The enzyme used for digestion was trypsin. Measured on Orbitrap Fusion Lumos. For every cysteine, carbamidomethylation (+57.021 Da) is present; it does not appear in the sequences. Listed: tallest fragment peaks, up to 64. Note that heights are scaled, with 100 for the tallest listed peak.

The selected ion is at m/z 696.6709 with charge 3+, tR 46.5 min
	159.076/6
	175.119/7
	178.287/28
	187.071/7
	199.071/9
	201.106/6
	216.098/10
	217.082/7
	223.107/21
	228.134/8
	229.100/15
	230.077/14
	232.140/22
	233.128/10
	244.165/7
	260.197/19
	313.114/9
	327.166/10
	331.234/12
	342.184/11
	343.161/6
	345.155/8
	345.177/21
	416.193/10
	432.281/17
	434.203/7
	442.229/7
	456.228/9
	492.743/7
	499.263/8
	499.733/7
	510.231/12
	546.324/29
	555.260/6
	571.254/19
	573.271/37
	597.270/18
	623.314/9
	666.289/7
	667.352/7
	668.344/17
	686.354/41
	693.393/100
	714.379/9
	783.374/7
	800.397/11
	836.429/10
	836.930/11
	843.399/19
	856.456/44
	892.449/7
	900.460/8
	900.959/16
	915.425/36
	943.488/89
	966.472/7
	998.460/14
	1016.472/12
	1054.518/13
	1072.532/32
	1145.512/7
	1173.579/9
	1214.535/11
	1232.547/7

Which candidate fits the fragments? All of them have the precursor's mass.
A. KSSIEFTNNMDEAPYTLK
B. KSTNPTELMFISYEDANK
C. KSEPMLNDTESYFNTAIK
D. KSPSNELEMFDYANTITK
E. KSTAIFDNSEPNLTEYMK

Candidate C: KSEPMLNDTESYFNTAIK.

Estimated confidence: almost certain, 99%
Annotated peaks:
internal SE-H2O: 199.071
internal PM-CO: 201.106
internal NT: 216.098
internal SE: 217.082
internal LN: 228.134
internal PM: 229.100
internal ND: 230.077
y2: 260.197
b3-H2O: 327.166
y3: 331.234
internal PML: 342.184
internal LND: 343.161
b3: 345.177
y4: 432.281
internal FNTA: 434.203
b4: 442.229
internal PMLN: 456.228
b9-H2O++: 499.733
y5: 546.324
b5-H2O: 555.260
internal PMLND: 571.254
b5: 573.271
b6-H2O: 668.344
b6: 686.354
y6: 693.393
b7-NH3: 783.374
b7: 800.397
y7: 856.456
b8: 915.425
y8: 943.488
b9-H2O: 998.460
b9: 1016.472
y9-H2O: 1054.518
y9: 1072.532
b10: 1145.512
y10: 1173.579
b11-H2O: 1214.535
b11: 1232.547